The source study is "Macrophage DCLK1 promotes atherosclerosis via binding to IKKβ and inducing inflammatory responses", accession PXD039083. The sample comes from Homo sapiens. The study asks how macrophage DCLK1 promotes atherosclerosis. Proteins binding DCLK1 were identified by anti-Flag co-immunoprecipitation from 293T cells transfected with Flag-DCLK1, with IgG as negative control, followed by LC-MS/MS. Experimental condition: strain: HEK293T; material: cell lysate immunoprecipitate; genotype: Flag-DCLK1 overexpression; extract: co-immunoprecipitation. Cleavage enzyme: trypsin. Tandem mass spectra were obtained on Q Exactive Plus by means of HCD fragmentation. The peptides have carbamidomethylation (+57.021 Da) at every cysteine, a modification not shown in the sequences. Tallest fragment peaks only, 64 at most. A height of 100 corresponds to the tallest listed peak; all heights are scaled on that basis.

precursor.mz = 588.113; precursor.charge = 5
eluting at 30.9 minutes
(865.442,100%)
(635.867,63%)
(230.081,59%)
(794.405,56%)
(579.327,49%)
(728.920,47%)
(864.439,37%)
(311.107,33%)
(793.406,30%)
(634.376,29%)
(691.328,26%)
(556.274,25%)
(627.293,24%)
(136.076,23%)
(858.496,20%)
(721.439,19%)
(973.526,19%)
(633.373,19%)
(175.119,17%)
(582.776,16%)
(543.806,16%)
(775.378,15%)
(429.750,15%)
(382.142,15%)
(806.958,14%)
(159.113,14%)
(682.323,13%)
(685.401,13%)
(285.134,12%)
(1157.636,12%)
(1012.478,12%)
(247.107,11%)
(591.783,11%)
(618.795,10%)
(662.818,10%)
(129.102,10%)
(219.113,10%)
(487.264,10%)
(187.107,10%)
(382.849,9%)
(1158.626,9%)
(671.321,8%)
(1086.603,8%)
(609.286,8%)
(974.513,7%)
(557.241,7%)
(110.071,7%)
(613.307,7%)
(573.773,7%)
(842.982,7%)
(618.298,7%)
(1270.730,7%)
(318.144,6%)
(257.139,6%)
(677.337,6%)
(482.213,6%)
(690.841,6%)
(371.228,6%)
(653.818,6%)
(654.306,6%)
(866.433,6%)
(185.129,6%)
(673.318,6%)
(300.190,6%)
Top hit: HFNTGPKPN(+0.98)STAAGVSVIALDHGFTIKR
ID confidence: probable
Calculated monoisotopic mass: 2935.5304 Da
Explained intensity: 52%
Backbone bonds with an ion: 16 of 27
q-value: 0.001
Order taken from the database: H1-F2, N3-G5, K7-T11, G23-K27
Peak annotations:
(865.442,100%) [n/a]
(635.867,63%) [y11++]
(230.081,59%) [n/a]
(794.405,56%) [n/a]
(579.327,49%) [y10++]
(728.920,47%) [y13++]
(864.439,37%) [n/a]
(311.107,33%) [n/a]
(793.406,30%) [n/a]
(634.376,29%) [n/a]
(691.328,26%) [b14++]
(556.274,25%) [b17+++]
(627.293,24%) [b12++]
(136.076,23%) [n/a]
(858.496,20%) [y7+]
(721.439,19%) [y6+]
(973.526,19%) [y8+]
(633.373,19%) [n/a]
(175.119,17%) [y1+]
(582.776,16%) [b11-H2O++]
(543.806,16%) [y9++]
(775.378,15%) [b16-H2O++]
(429.750,15%) [y7++]
(382.142,15%) [n/a]
(806.958,14%) [y15++]
(159.113,14%) [VS-CO internal]
(682.323,13%) [b14-H2O++]
(685.401,13%) [y12++]
(285.134,12%) [b2+]
(1157.636,12%) [y10+]
(1012.478,12%) [n/a]
(247.107,11%) [n/a]
(591.783,11%) [b11++]
(618.795,10%) [b12-NH3++]
(662.818,10%) [b13++]
(129.102,10%) [n/a]
(219.113,10%) [n/a]
(487.264,10%) [y8++]
(187.107,10%) [VS internal]
(382.849,9%) [n/a]
(1158.626,9%) [n/a]
(671.321,8%) [n/a]
(1086.603,8%) [y9+]
(609.286,8%) [n/a]
(974.513,7%) [n/a]
(557.241,7%) [b5+]
(110.071,7%) [imm H]
(613.307,7%) [n/a]
(573.773,7%) [n/a]
(842.982,7%) [n/a]
(618.298,7%) [b12-H2O++]
(1270.730,7%) [y11+]
(318.144,6%) [n/a]
(257.139,6%) [a2+]
(677.337,6%) [n/a]
(482.213,6%) [b4-H2O+]
(690.841,6%) [n/a]
(371.228,6%) [SVIA internal]
(653.818,6%) [b13-H2O++]
(654.306,6%) [b6+]
(866.433,6%) [n/a]
(185.129,6%) [IA internal]
(673.318,6%) [n/a]
(300.190,6%) [SVI internal]